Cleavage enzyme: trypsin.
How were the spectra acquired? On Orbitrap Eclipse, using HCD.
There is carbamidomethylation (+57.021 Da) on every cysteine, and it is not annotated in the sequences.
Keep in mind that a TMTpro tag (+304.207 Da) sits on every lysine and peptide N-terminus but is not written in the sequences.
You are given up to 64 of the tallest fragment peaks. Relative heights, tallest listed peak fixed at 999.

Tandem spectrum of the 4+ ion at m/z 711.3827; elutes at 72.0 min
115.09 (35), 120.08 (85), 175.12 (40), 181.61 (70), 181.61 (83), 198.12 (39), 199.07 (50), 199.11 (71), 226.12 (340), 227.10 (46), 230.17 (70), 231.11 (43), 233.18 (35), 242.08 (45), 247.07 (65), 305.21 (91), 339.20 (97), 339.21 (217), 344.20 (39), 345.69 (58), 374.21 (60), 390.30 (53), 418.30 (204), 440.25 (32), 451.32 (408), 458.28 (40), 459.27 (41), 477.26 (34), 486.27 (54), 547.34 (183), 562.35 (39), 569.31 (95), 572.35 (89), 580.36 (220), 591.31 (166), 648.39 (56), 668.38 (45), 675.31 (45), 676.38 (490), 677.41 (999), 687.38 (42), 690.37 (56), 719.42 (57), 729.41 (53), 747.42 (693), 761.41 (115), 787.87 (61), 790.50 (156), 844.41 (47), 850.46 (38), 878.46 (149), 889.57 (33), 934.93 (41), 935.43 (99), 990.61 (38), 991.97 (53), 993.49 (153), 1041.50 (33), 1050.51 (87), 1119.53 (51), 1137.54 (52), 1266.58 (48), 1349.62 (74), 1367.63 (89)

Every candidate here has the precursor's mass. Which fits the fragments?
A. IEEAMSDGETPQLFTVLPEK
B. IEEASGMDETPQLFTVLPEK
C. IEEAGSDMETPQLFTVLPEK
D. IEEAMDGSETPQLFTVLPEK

D, i.e. IEEAMDGSETPQLFTVLPEK.

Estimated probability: 99%
Peak annotations: 120.08: immonium F, 198.12: int. PQ-CO, 199.11: int. TP, 226.12: int. PQ, 227.10: int. PE, 247.07: int. MD, 305.21: intact tag, 339.20: int. PQL, 339.21: y3++, 390.30: a1+, 418.30: b1+, 440.25: int. TPQL, 451.32: y1+, 486.27: int. PQLF, 547.34: b2+, 562.35: y2-H2O+, 580.36: y2+, 648.39: a3+, 676.38: b3+, 677.41: y3+, 719.42: a4+, 729.41: b4-H2O+, 747.42: b4+, 790.50: y4+, 850.46: a5+, 878.46: b5+, 889.57: y5+, 990.61: y6+, 993.49: b6+, 1050.51: b7+, 1119.53: b8-H2O+, 1137.54: b8+, 1266.58: b9+, 1349.62: b10-H2O+, 1367.63: b10+